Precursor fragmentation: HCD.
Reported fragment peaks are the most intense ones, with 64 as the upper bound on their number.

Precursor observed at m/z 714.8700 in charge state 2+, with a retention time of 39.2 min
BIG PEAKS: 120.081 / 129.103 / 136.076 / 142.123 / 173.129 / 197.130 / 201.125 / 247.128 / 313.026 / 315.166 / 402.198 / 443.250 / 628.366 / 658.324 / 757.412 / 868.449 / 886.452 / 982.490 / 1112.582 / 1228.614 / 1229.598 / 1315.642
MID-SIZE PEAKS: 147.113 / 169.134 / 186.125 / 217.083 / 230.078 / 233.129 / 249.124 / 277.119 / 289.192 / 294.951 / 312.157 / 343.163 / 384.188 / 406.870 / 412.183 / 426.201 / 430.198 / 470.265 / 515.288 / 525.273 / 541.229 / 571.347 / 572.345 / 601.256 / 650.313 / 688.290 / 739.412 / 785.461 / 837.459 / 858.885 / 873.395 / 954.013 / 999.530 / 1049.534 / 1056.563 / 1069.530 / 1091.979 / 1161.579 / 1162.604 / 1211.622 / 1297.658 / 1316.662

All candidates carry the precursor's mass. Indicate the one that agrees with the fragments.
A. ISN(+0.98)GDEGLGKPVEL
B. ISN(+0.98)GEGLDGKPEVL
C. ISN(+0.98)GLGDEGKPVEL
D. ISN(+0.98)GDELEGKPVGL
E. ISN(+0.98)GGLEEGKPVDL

ISN(+0.98)GGLEEGKPVDL, listed as E.

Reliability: 99%
Annotation:
m/z 169.134: internal PV-CO
m/z 173.129: a2
m/z 186.125: internal GK
m/z 197.130: internal PV
m/z 201.125: b2
m/z 230.078: internal N(+0.98)GG
m/z 247.128: y2
m/z 312.157: internal PVD
m/z 315.166: internal EGK
m/z 343.163: internal N(+0.98)GGL
m/z 402.198: a5
m/z 412.183: b5-H2O
m/z 430.198: b5
m/z 443.250: y4
m/z 525.273: b6-H2O
m/z 571.347: y5
m/z 628.366: y6
m/z 658.324: y13++
m/z 739.412: y7-H2O
m/z 757.412: y7
m/z 868.449: y8-H2O
m/z 886.452: y8
m/z 999.530: y9
m/z 1056.563: y10
m/z 1228.614: y12
m/z 1315.642: y13